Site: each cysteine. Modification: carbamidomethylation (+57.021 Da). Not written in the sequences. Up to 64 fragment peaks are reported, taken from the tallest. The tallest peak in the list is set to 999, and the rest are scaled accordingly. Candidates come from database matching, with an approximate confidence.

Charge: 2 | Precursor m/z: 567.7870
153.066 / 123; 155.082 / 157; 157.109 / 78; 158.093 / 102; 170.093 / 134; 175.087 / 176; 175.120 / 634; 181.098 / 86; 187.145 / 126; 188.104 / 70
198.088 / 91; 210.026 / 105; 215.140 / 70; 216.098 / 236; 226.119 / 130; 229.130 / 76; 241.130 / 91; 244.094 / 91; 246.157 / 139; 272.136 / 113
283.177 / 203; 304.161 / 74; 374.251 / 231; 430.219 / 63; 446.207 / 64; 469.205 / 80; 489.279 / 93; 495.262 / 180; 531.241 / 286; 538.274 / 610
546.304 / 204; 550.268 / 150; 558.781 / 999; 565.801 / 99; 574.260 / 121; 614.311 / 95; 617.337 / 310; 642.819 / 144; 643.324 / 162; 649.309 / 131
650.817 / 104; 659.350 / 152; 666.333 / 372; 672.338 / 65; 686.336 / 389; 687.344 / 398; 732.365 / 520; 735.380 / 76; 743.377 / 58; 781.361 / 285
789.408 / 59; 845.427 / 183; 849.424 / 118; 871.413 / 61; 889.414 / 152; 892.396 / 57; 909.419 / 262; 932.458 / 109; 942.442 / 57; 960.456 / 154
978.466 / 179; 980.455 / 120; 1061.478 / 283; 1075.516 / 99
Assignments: y1 at 175.120, y2 at 246.157, y6 at 735.380, y7 at 849.424, y8 at 978.466, b5 at 574.260, b6 at 687.344, b7 at 889.414, b8 at 960.456, y1-H2O at 157.109, y1-NH3 at 158.093, y2-NH3 at 229.130, y3-H2O at 430.219, b7-H2O at 871.413, b8-H2O at 942.442, a6 at 659.350, a8 at 932.458, parent-H2O++ at 558.781
Candidate sequences:
  RENSSLW(+15.99)AR (90%)
Modified residues: oxidation on W7; Elemental formula: C47H75N17O16; Calculated monoisotopic mass: 1133.5578 Da; Mass error: +1.5 ppm; Matched intensity: 32%; Bonds covered: 7 of 8; Protein: Photosystem II protein D1 (psbA, P07753); Residues: 8-16; Organism: Chlamydomonas reinhardtii; Measured neutral mass: 1133.559 Da

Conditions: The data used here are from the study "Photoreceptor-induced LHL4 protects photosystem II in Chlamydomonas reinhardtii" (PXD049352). This sample is of Chlamydomonas reinhardtii origin. Proteins were proteolysed with trypsin. Recorded on Orbitrap Exploris 480.